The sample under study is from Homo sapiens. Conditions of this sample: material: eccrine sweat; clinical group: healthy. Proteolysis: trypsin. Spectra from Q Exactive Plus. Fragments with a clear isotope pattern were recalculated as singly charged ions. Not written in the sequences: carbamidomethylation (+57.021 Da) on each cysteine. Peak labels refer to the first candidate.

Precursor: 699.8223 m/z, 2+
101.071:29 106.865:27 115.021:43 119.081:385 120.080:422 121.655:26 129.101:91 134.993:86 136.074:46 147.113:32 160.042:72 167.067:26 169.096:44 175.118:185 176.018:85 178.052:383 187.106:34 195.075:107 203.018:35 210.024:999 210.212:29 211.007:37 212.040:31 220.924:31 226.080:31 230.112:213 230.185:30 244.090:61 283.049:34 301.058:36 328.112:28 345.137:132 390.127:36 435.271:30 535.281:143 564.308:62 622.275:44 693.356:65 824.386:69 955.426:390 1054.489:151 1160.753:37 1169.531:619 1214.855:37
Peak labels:
175.118 → y1 +R
435.271 → y3 +IF
564.308 → y4 +E
693.356 → y5 +E
824.386 → y6 +M
955.426 → y7 +M
1054.489 → y8 +V
1169.531 → y9 +D
230.112 → b2 +TQ
345.137 → b3 +D
328.112 → b3-NH3
244.090 → int(QD)
390.127 → int(MEE)
101.071 → Q immonium
120.080 → F immonium
Top candidate: TQDVMMEEIFR
Match confidence: confident
Lower-ranked matches: nothing close
Modified residues: none | Molecular formula: C59H95N15O20S2 | Theoretical neutral mass: 1397.6319 Da | Error: -1.3 ppm | Backbone bonds with an ion: 8 of 10 | Neutral mass: 1397.630 Da | Specificity: one end was not made by the enzyme